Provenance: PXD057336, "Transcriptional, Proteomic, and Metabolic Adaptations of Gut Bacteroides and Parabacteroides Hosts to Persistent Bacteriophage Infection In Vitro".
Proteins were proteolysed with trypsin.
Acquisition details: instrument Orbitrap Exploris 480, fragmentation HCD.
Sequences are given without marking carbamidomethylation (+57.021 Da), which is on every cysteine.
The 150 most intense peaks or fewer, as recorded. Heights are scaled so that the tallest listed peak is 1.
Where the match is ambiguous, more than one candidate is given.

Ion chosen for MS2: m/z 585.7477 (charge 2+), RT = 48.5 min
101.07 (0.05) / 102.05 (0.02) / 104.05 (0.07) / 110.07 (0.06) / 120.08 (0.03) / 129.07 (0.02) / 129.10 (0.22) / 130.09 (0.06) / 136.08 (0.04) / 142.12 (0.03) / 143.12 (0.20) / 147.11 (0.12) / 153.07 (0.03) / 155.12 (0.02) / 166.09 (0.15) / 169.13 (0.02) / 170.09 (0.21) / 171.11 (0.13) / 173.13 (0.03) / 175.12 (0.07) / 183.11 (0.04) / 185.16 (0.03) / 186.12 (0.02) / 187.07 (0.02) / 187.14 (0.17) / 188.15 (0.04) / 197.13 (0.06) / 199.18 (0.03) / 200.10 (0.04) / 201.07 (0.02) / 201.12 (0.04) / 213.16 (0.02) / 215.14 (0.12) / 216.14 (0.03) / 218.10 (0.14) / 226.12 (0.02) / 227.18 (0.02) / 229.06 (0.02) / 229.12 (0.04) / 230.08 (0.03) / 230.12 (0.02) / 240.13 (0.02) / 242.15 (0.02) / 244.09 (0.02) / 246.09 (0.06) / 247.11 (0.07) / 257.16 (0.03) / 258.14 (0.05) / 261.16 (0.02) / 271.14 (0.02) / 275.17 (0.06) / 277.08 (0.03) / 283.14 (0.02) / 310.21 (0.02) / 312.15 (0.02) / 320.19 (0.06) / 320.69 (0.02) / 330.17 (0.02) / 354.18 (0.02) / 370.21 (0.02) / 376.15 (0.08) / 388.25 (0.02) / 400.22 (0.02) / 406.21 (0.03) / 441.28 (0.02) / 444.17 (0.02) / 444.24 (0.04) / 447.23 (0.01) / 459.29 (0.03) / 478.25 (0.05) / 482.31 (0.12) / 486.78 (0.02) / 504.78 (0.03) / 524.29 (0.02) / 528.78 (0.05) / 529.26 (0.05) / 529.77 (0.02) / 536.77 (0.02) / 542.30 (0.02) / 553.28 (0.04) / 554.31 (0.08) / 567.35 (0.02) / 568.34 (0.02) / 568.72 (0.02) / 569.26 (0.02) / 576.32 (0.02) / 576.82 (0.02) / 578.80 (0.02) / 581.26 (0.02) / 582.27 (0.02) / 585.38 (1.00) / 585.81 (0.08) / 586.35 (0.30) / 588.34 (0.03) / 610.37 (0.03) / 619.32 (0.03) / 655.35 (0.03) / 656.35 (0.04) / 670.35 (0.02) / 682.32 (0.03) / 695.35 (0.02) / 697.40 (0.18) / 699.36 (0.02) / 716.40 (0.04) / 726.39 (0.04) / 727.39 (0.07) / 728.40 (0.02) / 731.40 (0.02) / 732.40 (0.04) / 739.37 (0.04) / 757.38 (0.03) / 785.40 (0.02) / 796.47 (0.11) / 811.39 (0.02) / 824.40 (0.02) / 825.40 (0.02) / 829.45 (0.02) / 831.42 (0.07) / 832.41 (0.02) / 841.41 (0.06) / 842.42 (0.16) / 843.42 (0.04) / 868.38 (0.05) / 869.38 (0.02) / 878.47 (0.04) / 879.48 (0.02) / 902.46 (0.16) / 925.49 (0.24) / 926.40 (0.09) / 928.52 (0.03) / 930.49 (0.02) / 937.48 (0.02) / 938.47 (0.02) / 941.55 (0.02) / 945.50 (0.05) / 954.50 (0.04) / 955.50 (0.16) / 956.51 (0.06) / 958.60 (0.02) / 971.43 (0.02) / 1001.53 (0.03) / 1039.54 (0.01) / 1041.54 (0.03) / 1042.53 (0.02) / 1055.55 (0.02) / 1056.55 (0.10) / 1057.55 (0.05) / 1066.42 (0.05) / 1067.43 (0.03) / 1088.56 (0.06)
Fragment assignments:
- y1, 147.11
- y2, 275.17
- y3, 406.21
- y4, 553.28
- y5, 682.32
- y7, 868.38
- b2, 246.09
- y1-H2O, 129.10
- y1-NH3, 130.09
- y2-H2O, 257.16
- y2-NH3, 258.14
- b2-NH3, 229.06
- a2, 218.10
- imm Q, 101.07
- imm E, 102.05
- imm M, 104.05
- imm F, 120.08
- y7 13C, 869.38
Sequence: NMGGEEFMQK (90%)
Formula: C48H75N13O17S2
Theoretical neutral mass: 1169.4845 Da
Mass error: -3.1 ppm
Bond coverage: 7 of 9
Likely interfering peptide: AVAGAATQSVADQEAIQK (3+, m/z 586.64): b2 171.11, b3 242.15, b5 370.21, y3 388.25, y4 459.29, b7 542.30, y5 588.34, b8 670.35, y6 716.40, y7 831.42, y8 902.46, y9 1001.53, y10 1088.56